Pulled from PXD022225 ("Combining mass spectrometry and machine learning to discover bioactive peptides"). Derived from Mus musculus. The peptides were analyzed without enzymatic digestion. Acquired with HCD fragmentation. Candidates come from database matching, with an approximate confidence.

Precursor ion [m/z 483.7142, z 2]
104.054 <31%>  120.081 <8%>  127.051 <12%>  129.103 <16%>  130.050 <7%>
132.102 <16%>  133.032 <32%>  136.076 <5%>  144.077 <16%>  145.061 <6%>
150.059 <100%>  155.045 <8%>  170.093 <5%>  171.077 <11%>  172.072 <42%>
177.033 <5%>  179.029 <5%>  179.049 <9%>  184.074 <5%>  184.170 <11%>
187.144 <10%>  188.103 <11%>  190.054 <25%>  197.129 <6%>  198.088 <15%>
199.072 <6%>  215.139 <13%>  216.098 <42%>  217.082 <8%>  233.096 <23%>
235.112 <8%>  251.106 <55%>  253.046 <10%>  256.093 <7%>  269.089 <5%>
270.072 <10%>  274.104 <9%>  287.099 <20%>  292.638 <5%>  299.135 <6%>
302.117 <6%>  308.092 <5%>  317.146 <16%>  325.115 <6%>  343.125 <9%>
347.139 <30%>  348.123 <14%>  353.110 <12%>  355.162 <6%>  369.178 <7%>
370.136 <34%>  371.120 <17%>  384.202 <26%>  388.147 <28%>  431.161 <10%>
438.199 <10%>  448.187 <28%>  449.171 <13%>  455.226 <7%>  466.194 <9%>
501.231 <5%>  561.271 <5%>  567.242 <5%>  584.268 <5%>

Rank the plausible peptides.
NGDTITNTM (99%)

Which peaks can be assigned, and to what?
104.054 → imm. M
144.077 → a2
150.059 → y1
155.045 → b2-NH3
172.072 → b2
187.144 → internal TI-CO
188.103 → internal TN-CO
197.129 → internal TI-H2O
198.088 → internal TN-H2O
199.072 → internal DT-H2O
215.139 → internal TI
216.098 → internal TN
217.082 → internal DT
233.096 → y2-H2O
251.106 → y2
256.093 → internal GDT-H2O
269.089 → b3-H2O
270.072 → b3-NH3
274.104 → internal GDT
287.099 → b3
299.135 → internal TNT-H2O
317.146 → internal TNT
347.139 → y3-H2O
348.123 → y3-NH3
370.136 → b4-H2O
371.120 → b4-NH3
388.147 → b4
448.187 → y4-H2O
449.171 → y4-NH3
466.194 → y4
501.231 → b5
561.271 → y5-H2O
584.268 → b6-H2O